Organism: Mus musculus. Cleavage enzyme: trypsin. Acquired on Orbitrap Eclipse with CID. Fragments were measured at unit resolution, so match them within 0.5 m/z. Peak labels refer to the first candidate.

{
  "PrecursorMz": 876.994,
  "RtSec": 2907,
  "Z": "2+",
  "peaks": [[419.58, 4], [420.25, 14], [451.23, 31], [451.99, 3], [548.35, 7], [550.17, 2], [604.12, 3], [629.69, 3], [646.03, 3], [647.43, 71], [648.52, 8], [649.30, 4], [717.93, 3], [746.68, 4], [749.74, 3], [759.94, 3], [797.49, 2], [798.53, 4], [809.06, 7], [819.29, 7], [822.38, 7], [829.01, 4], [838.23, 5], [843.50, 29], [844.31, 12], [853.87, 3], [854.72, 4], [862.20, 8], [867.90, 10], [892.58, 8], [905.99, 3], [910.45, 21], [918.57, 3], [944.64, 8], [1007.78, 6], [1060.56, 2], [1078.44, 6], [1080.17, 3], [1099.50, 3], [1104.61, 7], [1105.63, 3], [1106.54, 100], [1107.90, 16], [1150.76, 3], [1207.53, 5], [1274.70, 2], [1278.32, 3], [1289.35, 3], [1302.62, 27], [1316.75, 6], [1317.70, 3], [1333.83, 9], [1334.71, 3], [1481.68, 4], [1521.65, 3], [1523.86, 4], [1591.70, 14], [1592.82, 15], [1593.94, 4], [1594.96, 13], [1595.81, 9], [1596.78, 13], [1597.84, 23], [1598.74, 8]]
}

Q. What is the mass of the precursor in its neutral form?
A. Evaluating 2 × (m/z − 1.00728) gives 1751.973 Da.

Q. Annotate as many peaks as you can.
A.
y_1 451.23
y_3 647.43
y_5 843.50
y_6 944.64
y_7 1104.61
y_9 1333.83
b_1 420.25
b_2 548.35
b_3 649.30
b_5 910.45
b_7 1106.54
b_9 1302.62
y_9-NH3 1316.75
a_9 1274.70
precursor-H2O++ 867.90
y_3 M+1 648.52
y_5 M+1 844.31
y_7 M+1 1105.63
y_9-NH3 M+1 1317.70
y_9 M+1 1334.71

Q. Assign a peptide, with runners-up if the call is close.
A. [TMTpro]-DQTC[Carbamidomethyl]TPVPVK[TMTpro]
Confidence: confident

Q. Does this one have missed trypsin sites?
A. Zero.

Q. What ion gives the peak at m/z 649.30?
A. m/z 649.30, ion b_3, the first 3 residues (DQT), charge 1+.

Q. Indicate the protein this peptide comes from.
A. Dihydropyrimidinase (Dpys, Q9EQF5), residues 480 to 489.